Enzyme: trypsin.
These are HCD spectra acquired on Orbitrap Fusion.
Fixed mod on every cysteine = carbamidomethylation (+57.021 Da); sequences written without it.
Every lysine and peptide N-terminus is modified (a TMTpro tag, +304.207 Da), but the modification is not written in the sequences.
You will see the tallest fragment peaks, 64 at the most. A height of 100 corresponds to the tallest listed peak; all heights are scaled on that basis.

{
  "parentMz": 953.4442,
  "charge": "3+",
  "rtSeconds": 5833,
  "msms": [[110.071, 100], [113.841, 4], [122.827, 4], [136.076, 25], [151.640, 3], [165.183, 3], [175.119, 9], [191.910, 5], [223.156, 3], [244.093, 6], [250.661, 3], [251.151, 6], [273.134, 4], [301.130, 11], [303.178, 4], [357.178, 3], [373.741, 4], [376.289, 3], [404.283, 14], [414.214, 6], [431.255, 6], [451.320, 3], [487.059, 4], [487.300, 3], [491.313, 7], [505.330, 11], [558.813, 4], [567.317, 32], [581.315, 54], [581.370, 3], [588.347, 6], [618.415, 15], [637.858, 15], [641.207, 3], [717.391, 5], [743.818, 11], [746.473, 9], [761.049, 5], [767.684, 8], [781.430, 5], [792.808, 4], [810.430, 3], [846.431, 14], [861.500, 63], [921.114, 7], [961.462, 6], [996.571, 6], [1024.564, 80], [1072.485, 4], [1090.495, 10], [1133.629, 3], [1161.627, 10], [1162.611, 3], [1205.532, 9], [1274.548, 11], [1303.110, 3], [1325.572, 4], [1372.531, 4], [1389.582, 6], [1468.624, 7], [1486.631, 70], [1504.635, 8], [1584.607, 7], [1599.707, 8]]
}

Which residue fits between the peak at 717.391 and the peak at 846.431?
Observed difference: 129.040. Matching residue: glutamate (E). Residue mass: 129.043.

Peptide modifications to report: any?
Yes, specifically phosphorylation on S11.

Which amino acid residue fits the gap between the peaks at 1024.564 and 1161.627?
Gap of 137.063 observed, consistent with residue mass 137.059 for histidine (H).

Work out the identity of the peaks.
mz,ion
175.119,y1 +R
303.178,y2 +Q
487.300,y4 +AI
588.347,y5 +T
717.391,y6 +E
846.431,y7 +E
961.462,y8 +D
1090.495,y9 +E
1205.532,y10 +D
1372.531,y11 +S(+79.97)
1584.607,y13 +PD
792.808,y13^2
404.283,b1 +V
505.330,b2 +T
618.415,b3 +L
746.473,b4 +Q
861.500,b5 +D
1024.564,b6 +Y
1161.627,b7 +H
581.315,b7^2
637.858,b8^2 +L
1072.485,y9-H2O
1274.548,y11-H3PO4
1389.582,y12-H3PO4
1486.631,y13-H3PO4
743.818,y13-H3PO4^2
1599.707,y14-H3PO4
376.289,a1
996.571,a6
1133.629,a7
223.156,int HL-CO
244.093,int QD
251.151,int HL
273.134,int YH-CO
301.130,int YH
357.178,int LQD
414.214,int YHL
110.071,imm. H
136.076,imm. Y

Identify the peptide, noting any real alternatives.
VTLQDYHLPDS(+79.97)DEDEETAIQR
Match confidence: confident, 99%
Could also be: -

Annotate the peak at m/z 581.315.
The ion b7^2 gives the peak at m/z 581.315; it corresponds to the first 7 residues (VTLQDYH), charge 2+.

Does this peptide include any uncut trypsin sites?
No.